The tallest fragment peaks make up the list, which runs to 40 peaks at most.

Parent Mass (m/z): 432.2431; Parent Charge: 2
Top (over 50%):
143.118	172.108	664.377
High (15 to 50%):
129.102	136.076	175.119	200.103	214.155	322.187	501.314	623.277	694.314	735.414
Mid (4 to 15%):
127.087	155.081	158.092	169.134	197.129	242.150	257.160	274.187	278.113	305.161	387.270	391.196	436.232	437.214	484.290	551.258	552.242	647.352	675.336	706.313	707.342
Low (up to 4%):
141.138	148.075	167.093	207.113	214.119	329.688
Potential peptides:
  (+57.02)-AAYNLVR (confidence 85%)
  anything else (confidence 15%)
Molecular formula: C38H62N12O11 | Theoretical neutral mass: 862.4661 Da | Intensity explained: 54% | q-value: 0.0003 | Organism: Homo sapiens | Neutral mass: 862.472 Da
Interpreted peaks:
  175.12 y1
  274.19 y2
  387.27 y3
  501.31 y4
  664.38 y5
  735.41 y6
  200.10 b2
  158.09 y1-17
  257.16 y2-17
  484.29 y4-17
  647.35 y5-17
  172.11 a2
  278.11 internal YN
  391.20 internal YNL
  136.08 immonium Y

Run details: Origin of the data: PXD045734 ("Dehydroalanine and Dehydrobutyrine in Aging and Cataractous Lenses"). organism=Homo sapiens. Conditions of this sample: material: lens fiber cells; extract: urea-insoluble fraction; lens region: inner nucleus. The proteins were cleaved with trypsin. Instrument: Q Exactive, HCD.